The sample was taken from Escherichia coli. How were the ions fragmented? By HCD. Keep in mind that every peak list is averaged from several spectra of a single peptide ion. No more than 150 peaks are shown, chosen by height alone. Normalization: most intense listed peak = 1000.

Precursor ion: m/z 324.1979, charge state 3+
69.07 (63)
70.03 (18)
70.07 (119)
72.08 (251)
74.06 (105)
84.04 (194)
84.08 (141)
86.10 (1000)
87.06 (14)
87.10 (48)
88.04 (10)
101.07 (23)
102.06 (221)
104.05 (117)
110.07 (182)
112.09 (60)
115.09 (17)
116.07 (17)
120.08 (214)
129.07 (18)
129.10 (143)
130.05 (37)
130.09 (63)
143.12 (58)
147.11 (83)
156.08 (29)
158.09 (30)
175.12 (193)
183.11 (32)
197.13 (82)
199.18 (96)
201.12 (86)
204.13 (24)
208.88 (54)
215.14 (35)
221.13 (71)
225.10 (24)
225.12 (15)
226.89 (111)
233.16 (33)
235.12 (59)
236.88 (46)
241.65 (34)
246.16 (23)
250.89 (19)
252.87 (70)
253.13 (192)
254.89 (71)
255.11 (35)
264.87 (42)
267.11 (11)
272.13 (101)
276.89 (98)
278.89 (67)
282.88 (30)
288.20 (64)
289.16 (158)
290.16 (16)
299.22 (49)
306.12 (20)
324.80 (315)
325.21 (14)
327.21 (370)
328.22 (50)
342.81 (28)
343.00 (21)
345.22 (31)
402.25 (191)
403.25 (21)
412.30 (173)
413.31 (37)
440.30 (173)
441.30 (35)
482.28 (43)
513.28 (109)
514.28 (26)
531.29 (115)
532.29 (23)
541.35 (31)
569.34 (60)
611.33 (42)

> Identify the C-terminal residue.
Arginine, i.e. R.

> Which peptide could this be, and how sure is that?
RLGIEINR (prob. 0.99)

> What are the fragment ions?
Imm-E-18 at 84.04, Imm-L/I at 86.10, Imm-N at 87.06, Imm-L/I M+1 at 87.10, Imm-E at 102.06, Imm-R-17 at 112.09, y1-17 at 158.09, y1 at 175.12, y2-17 at 272.13, y2 at 289.16, y2 M+1 at 290.16, a3 at 299.22, b3 at 327.21, b3 M+1 at 328.22, y3 at 402.25, y3 M+1 at 403.25, a4 at 412.30, a4 M+1 at 413.31, b4 at 440.30, b4 M+1 at 441.30, y4-18 at 513.28, y4-18 M+1 at 514.28, y4 at 531.29, y4 M+1 at 532.29, a5 at 541.35, b5 at 569.34